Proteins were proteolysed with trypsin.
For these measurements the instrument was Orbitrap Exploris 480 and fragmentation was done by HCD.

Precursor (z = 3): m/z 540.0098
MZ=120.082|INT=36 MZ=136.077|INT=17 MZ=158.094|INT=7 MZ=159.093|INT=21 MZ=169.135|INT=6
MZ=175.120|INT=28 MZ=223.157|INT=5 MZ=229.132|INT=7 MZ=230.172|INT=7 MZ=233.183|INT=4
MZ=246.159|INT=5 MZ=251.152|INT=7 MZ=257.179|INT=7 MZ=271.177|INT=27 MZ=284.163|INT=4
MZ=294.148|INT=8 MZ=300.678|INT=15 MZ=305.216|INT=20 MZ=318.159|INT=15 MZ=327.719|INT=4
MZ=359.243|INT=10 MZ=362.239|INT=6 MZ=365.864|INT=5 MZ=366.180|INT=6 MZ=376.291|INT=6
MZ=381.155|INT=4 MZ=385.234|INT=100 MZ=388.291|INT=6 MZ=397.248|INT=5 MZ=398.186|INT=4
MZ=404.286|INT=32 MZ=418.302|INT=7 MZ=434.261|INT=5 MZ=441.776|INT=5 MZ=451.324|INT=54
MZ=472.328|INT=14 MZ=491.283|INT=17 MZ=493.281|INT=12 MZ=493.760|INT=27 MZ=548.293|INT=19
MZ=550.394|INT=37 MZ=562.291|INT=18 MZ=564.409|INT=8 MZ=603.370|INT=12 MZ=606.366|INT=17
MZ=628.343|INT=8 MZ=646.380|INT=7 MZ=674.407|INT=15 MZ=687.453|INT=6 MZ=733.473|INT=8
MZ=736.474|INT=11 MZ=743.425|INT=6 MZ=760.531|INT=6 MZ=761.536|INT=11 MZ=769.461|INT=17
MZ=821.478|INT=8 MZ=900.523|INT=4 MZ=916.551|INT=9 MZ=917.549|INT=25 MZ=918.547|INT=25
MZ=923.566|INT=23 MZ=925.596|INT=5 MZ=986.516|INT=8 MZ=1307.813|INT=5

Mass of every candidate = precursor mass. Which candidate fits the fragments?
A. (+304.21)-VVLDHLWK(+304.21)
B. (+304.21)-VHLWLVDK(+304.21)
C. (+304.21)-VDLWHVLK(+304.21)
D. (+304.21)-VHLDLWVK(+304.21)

D
b and y ions matched to peaks: 2 for A, 4 for B, 3 for C and 9 for D.

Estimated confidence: high
Annotated peaks: {"immonium W": 159.093, "b2++": 271.177, "tag ion": 305.216, "b3++": 327.719, "internal-HLD": 366.180, "a1": 376.291, "b4++": 385.234, "b1": 404.286, "b5++": 441.776, "y1": 451.324, "y2": 550.394, "y3": 736.474, "b4": 769.461}